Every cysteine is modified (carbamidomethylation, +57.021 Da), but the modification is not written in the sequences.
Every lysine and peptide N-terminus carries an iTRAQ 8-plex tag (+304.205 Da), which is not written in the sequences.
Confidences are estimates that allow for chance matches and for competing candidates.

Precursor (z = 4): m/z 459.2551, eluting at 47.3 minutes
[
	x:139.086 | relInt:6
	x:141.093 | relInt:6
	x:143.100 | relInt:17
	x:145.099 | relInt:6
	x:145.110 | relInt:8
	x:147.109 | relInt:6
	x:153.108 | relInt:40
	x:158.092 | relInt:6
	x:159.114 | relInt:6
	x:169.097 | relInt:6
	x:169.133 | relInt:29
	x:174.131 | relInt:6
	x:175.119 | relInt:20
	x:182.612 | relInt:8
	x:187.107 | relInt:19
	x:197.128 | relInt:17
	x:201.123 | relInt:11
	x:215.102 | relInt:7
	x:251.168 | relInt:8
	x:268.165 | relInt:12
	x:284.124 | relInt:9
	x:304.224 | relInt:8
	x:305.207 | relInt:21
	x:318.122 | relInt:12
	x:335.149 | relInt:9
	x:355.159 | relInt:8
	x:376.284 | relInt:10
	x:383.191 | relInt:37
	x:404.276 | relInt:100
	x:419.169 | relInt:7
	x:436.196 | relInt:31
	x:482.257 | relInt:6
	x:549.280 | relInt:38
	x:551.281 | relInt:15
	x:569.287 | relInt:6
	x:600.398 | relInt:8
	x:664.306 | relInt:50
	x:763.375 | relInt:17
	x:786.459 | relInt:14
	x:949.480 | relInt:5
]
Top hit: VPVADVSVVDLTCR
How sure: 99%
Runners-up: n/a
Theoretical neutral mass: 1832.9973 Da
Mass error: -3.3 ppm
Explained intensity: 71%
Observed mass: 1832.991 Da
Order taken from the database: P2-V3, A4-D5, S7-V8
Ion assignments:
mz,ion
158.092,y1-NH3
159.114,internal-VS-CO
169.097,internal-VS-H2O
169.133,internal-PV-CO
175.119,y1
187.107,internal-VS
197.128,internal-PV
215.102,internal-DV
268.165,internal-PVA
318.122,y2-NH3
335.149,y2
376.284,a1
383.191,internal-PVAD
404.276,b1
419.169,y3-NH3
436.196,y3
482.257,internal-PVADV
549.280,y4
600.398,b3
664.306,y5
763.375,y6
786.459,b5
949.480,y8

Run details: The peptides result from digestion with trypsin. The instrument was Q Exactive.